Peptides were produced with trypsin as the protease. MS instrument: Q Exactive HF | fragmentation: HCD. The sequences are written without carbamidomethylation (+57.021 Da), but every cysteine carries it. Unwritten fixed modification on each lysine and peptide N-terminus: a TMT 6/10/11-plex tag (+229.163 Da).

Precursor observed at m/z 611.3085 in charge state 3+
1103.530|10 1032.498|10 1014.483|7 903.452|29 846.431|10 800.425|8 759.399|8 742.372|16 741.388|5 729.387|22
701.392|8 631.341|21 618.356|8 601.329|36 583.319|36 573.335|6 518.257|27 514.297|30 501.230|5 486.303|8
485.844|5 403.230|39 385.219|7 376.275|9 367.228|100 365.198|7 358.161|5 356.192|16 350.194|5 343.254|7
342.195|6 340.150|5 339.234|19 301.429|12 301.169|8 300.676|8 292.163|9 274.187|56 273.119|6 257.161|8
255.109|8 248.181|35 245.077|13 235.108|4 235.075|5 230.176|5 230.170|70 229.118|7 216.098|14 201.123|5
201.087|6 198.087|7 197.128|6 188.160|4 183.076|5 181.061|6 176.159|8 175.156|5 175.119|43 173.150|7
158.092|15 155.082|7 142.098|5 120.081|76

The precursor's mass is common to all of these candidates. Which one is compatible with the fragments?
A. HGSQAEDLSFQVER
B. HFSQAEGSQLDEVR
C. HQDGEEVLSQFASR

Best fit: B

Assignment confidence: 0.99
Annotation:
120.081	imm(F)
158.092	y1-NH3
175.119	y1
183.076	int AE-H2O
198.087	int SQ-H2O
201.087	int AE
201.123	int LD-CO
216.098	int SQ
229.118	int LD
230.170	intact tag
235.108	int FS
245.077	int DE
255.109	int GSQ-H2O
257.161	y2-NH3
273.119	int GSQ
274.187	y2
292.163	b3-H2O(2+)
301.169	b3(2+)
339.234	a1
340.150	int LDE-H2O
356.192	b4-H2O(2+)
358.161	int LDE
365.198	b4(2+)
367.228	b1
385.219	y3-H2O
403.230	y3
486.303	a2
501.230	y4-NH3
514.297	b2
518.257	y4
573.335	a3
583.319	b3-H2O
601.329	b3
631.341	y5
701.392	a4
729.387	b4
741.388	y6-H2O
742.372	y6-NH3
759.399	y6
800.425	b5
846.431	y7
903.452	y8
1014.483	y9-H2O
1032.498	y9
1103.530	y10